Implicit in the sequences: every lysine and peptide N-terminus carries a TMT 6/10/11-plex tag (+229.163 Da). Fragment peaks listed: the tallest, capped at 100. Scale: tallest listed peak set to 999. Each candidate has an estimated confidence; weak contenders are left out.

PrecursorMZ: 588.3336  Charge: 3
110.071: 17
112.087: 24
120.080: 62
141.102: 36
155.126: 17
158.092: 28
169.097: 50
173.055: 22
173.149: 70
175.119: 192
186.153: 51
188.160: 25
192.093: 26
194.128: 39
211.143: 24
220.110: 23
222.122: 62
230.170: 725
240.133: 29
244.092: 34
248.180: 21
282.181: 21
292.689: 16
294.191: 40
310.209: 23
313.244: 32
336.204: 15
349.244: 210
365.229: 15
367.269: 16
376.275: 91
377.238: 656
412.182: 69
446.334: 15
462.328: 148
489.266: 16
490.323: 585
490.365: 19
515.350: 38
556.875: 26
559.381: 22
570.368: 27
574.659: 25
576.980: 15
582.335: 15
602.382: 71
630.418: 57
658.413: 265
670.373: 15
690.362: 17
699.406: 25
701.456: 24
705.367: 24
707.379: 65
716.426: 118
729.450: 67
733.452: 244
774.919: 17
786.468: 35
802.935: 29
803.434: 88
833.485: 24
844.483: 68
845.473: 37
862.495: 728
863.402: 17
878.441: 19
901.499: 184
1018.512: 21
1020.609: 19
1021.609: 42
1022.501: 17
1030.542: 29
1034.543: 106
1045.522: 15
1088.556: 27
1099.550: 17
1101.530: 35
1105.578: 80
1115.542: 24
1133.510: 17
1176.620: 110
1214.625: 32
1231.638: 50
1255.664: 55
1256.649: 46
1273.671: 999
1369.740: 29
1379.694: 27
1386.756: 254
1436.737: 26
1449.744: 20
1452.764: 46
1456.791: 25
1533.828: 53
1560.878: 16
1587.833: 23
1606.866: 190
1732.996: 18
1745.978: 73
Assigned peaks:
ion	m/z
y1 +R	175.119
y3++ +SK	310.209
y4 +N	733.452
y5 +E	862.495
y6++ +D	489.266
y7 +G	1034.543
y8 +A	1105.578
y9 +A	1176.620
y10 +P	1273.671
y11 +L	1386.756
b1 +F	377.238
b2 +L	490.323
b4 +PA	658.413
b5 +A	729.450
b6 +G	786.468
b7 +D	901.499
b8 +E	1030.542
y1-NH3	158.092
y2-NH3	515.350
y3-NH3	602.382
y4-NH3	716.426
y5-H2O	844.483
y5-NH3	845.473
y8-NH3	1088.556
y10-H2O	1255.664
y10-NH3	1256.649
y11-NH3	1369.740
a1	349.244
a2	462.328
a3	559.381
a4	630.418
a5	701.456
prec-H2O+++	582.335
internal PA-CO	141.102
internal PA	169.097
internal GD	173.055
internal LP	211.143
internal PAA	240.133
internal EN	244.092
internal LPA	282.181
internal PAAGD	412.182
immonium R-NH3	112.087
immonium F	120.080
cleaved tag	230.170
Likeliest peptide: FLPAAGDENSKR (firm)
Formula: C72[13C]8H129N19[15N]2O23 | Error: +0.6 ppm | Share of listed intensity explained: 78% | Backbone bonds with an ion: 10 of 11 | Protein: Nucleolar protein 1 (NOP2, A0A8I3Q5B1) | Protein's organism: Canis lupus | Measured neutral mass: 1761.979 Da

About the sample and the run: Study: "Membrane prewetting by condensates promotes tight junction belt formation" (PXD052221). Material from Canis lupus familiaris was analysed. Digestion: trypsin. Measured on Orbitrap Fusion Lumos.